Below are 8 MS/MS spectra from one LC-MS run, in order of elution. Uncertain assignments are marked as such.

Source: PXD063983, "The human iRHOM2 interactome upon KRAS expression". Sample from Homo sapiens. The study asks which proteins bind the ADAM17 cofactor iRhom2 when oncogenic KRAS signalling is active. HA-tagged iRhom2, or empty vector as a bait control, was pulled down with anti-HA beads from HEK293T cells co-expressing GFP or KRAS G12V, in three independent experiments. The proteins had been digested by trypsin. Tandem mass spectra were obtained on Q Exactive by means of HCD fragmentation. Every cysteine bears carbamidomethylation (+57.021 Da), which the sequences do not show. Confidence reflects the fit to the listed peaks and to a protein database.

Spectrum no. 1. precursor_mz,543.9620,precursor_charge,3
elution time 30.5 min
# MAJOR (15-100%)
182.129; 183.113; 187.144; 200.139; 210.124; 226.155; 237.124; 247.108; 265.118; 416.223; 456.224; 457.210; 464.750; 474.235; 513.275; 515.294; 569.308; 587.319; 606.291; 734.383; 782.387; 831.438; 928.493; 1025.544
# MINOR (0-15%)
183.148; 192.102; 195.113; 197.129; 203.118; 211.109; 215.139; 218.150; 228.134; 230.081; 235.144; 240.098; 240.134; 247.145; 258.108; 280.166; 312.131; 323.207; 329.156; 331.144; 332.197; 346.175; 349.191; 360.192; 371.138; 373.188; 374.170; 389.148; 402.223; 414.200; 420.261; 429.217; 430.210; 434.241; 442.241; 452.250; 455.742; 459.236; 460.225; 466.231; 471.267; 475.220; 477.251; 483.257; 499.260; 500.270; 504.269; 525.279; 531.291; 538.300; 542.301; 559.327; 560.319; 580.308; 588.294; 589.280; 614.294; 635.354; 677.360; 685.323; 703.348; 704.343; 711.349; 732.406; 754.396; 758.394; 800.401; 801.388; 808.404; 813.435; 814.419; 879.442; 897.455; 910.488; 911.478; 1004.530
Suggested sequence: unidentified

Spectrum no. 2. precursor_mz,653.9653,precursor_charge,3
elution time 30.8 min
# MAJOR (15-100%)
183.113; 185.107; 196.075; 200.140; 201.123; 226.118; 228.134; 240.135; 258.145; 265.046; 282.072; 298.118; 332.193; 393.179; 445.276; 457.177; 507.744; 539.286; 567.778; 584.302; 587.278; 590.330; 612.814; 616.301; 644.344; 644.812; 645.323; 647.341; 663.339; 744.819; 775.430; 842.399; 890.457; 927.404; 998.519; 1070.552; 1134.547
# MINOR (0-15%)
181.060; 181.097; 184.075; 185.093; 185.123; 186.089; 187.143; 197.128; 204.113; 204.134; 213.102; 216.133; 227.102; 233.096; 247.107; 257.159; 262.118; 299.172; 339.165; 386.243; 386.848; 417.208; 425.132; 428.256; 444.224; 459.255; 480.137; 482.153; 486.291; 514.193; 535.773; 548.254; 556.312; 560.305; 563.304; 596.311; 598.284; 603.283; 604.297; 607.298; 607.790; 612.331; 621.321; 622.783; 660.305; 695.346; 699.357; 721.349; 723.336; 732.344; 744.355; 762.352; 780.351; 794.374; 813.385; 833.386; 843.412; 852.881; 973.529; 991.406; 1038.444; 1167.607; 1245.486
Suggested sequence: unknown

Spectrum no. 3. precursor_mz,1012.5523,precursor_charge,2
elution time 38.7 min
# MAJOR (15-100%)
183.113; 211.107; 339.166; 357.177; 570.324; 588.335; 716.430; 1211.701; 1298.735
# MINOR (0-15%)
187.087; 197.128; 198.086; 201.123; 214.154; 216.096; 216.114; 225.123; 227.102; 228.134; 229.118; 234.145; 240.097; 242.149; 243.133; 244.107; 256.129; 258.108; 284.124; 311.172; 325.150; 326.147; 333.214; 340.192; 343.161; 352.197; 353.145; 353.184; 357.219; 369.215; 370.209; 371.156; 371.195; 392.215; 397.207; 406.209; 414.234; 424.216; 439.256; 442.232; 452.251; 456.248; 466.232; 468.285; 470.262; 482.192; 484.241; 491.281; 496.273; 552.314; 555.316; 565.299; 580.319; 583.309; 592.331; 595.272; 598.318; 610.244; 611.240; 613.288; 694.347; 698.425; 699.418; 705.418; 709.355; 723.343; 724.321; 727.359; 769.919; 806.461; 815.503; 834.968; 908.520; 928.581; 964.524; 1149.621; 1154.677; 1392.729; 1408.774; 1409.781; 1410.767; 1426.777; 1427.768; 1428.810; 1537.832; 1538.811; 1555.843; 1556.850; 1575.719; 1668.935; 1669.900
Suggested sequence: unassigned

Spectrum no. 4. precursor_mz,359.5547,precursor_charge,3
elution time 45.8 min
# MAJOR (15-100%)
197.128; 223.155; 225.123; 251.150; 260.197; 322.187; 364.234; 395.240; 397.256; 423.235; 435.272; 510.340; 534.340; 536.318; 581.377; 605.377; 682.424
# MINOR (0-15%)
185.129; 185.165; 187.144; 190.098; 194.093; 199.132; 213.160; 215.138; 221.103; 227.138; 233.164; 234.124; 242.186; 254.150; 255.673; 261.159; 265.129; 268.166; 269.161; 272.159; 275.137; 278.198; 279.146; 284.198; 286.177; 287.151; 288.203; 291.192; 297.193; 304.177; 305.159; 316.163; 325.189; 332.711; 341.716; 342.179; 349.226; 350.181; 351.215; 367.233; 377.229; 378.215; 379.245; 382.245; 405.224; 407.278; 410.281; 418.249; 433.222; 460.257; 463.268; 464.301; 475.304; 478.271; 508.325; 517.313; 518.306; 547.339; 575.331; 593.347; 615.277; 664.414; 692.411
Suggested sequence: no reliable match

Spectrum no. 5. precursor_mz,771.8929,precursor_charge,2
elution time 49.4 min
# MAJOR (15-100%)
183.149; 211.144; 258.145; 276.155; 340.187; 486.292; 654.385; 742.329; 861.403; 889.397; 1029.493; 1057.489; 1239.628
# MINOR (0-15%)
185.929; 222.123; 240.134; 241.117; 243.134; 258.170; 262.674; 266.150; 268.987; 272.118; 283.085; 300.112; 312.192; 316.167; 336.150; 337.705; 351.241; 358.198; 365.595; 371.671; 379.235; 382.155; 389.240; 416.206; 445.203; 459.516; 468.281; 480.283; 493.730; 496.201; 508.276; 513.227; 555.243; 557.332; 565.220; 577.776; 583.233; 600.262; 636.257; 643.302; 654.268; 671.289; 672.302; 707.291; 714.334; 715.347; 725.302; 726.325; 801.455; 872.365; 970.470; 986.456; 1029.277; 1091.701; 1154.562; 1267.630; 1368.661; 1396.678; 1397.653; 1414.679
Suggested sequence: unassigned

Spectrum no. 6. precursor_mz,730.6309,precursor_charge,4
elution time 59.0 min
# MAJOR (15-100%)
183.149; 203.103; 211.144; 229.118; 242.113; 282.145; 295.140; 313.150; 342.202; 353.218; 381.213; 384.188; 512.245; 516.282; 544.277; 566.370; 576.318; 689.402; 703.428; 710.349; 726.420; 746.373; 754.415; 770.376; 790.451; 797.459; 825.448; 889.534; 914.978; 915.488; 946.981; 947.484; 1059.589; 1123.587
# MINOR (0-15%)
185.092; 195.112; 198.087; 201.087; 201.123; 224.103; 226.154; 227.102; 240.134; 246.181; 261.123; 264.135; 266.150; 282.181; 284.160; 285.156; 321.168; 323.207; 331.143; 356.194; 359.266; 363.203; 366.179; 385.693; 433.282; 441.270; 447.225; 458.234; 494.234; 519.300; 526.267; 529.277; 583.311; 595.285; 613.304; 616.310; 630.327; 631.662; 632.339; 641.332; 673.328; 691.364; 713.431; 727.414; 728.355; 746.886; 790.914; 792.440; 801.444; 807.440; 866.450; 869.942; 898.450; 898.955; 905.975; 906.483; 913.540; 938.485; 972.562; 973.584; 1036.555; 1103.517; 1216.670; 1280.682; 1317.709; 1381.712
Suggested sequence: unknown

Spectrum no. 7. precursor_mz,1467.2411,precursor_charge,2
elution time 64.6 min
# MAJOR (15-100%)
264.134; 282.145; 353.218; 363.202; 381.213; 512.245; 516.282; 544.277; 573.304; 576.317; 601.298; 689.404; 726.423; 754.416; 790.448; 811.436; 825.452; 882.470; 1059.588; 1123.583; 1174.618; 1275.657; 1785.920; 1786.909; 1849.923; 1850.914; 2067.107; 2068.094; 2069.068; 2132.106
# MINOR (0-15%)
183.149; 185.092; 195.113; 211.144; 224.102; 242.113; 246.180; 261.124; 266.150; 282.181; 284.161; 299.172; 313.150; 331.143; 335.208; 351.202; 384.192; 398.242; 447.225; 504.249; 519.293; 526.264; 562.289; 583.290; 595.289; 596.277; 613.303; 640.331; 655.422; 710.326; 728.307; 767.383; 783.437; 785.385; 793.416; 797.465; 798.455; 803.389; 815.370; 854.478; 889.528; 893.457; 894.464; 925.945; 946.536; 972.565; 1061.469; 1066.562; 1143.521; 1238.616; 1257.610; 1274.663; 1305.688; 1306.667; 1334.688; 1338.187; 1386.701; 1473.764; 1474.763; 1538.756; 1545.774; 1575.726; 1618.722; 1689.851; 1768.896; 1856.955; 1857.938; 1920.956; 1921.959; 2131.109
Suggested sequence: unassigned

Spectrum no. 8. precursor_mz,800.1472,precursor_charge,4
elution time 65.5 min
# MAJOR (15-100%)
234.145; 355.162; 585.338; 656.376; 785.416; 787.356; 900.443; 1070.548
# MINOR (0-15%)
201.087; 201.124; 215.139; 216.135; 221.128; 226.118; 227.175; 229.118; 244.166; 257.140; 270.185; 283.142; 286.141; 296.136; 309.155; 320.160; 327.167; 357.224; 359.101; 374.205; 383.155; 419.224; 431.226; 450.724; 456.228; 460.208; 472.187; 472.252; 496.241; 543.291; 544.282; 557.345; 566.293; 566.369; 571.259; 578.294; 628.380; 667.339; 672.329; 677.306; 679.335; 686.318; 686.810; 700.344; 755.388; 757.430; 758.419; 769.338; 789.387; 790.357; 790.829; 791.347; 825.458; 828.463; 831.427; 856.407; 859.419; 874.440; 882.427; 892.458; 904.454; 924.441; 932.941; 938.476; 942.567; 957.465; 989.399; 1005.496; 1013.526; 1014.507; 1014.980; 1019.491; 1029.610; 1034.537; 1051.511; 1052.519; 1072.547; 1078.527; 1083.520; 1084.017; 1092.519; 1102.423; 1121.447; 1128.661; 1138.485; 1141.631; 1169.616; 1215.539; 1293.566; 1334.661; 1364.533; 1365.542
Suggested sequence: no peptide assigned